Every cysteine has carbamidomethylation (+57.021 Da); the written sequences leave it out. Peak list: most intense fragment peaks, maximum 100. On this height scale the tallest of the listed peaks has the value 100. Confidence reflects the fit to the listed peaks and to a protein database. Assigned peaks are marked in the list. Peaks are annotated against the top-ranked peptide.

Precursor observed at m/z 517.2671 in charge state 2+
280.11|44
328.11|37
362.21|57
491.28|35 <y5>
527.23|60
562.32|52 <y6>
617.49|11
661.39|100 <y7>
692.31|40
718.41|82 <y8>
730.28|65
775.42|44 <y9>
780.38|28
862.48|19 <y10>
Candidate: GNSGGVATGVSK (near certain, 99%)
Elemental formula: C41H72N14O17; Calculated monoisotopic mass: 1032.5200 Da; Error: -0.3 ppm; Explained intensity: 49%; Protein: Susd and RagB outer membrane lipoprotein (SAMN05444388_10227, A0A1M5IBB6); Position in protein: 495-506; Taxon: Flavobacterium johnsoniae; Precursor neutral mass: 1032.520 Da; Cleavage: one end was not made by the enzyme; Residues the ladder does not order: G1-N2, T8-K12

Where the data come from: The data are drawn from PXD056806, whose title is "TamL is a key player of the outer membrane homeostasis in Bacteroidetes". The sample derives from Flavobacterium johnsoniae. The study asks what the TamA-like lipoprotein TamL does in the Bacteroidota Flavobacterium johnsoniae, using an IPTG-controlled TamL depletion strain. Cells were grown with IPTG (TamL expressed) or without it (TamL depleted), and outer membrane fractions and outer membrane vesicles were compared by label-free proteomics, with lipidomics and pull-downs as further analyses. Recorded for this sample: medium: CYE medium. Digestion of the proteins employed trypsin. Instrument for these spectra: timsTOF Pro.